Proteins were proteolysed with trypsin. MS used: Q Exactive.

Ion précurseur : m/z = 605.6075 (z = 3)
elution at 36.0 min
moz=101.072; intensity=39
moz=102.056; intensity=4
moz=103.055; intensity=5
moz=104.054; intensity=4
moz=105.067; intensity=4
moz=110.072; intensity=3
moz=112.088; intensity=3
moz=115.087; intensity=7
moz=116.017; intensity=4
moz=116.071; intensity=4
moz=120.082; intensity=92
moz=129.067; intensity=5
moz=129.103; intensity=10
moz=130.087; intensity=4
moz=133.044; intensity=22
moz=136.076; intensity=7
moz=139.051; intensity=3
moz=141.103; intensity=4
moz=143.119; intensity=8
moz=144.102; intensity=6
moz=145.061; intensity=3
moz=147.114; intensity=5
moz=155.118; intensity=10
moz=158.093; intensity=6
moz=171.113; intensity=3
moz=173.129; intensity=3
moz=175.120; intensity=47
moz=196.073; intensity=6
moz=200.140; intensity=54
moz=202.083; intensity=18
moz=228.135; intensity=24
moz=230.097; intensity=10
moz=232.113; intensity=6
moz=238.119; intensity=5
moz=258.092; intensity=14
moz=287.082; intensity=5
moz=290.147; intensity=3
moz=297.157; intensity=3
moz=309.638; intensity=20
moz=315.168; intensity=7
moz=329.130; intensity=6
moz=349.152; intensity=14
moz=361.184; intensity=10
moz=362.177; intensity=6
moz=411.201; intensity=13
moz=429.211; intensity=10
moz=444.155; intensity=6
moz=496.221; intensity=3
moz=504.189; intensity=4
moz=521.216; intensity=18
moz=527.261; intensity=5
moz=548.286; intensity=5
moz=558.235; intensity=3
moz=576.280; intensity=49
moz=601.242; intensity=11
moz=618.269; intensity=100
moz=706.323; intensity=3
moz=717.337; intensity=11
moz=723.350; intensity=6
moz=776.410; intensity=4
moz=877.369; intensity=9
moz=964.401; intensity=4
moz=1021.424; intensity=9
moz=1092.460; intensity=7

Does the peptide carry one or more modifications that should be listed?
Affirmative: carbamidomethylation on the N-terminus, carbamidomethylation on C10 and carbamidomethylation on C13.

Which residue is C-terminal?
Arginine (R).

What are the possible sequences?
[Carbamidomethyl]-AVSNFFAGSC[Carbamidomethyl]VPC[Carbamidomethyl]ADR (0.90)

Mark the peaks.
175.120 [y1 +R]; 290.147 [y2 +D]; 361.184 [y3 +A]; 521.216 [y4 +C[Carbamidomethyl]]; 618.269 [y5 +P]; 309.638 [y5²⁺]; 717.337 [y6 +V]; 877.369 [y7 +C[Carbamidomethyl]]; 964.401 [y8 +S]; 1021.424 [y9 +G]; 1092.460 [y10 +A]; 129.067 [b1 +[Carbamidomethyl]-A]; 228.135 [b2 +V]; 315.168 [b3 +S]; 429.211 [b4 +N]; 576.280 [b5 +F]; 723.350 [b6 +F]; 158.093 [y1-NH3]; 504.189 [y4-NH3]; 601.242 [y5-NH3]; 297.157 [b3-H2O]; 411.201 [b4-H2O]; 706.323 [b6-NH3]; 101.072 [a1]; 200.140 [a2]; 548.286 [a5]; 145.061 [internal GS]; 202.083 [internal SN]; 230.097 [internal PC[Carbamidomethyl]-CO]; 258.092 [internal PC[Carbamidomethyl]]; 329.130 [internal PC[Carbamidomethyl]A]; 349.152 [internal SNF]; 444.155 [internal PC[Carbamidomethyl]AD]; 496.221 [internal SNFF]; 112.088 [imm. R-NH3]; 120.082 [imm. F]; 133.044 [imm. C(cam)]

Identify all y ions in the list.
y1, y2, y3, y4, y5, y6, y7, y8, y9 and y10.